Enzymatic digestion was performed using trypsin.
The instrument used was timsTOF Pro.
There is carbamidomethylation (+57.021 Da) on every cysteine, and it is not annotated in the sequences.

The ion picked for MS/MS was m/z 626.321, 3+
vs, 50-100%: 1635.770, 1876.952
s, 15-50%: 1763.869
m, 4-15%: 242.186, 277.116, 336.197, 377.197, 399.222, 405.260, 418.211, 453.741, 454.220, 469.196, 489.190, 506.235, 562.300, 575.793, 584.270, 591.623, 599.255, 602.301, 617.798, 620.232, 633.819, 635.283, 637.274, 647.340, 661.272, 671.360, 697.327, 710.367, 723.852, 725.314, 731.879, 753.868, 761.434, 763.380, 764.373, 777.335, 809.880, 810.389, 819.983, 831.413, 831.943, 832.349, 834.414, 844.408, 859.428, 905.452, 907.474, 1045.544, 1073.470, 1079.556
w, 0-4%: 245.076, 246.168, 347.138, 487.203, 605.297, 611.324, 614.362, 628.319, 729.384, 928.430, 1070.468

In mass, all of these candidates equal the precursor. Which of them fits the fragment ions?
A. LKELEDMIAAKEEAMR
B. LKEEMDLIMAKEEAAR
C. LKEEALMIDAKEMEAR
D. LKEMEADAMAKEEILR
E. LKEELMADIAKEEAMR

(A)
Ion types: b and y; matched: 12 for A, 6 for B, 8 for C, 4 for D and 9 for E.

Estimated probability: 99%
Peaks accounted for: 242.186 (b2); 377.197 (y3); 487.203 (internal ELED); 506.235 (y4); 635.283 (y5); 697.327 (y12²⁺); 710.367 (b6-H2O); 753.868 (y13²⁺); 763.380 (y6); 809.880 (y14-NH3²⁺); 834.414 (y7); 859.428 (b7); 905.452 (y8); 1635.770 (y14); 1763.869 (y15); 1876.952 (p)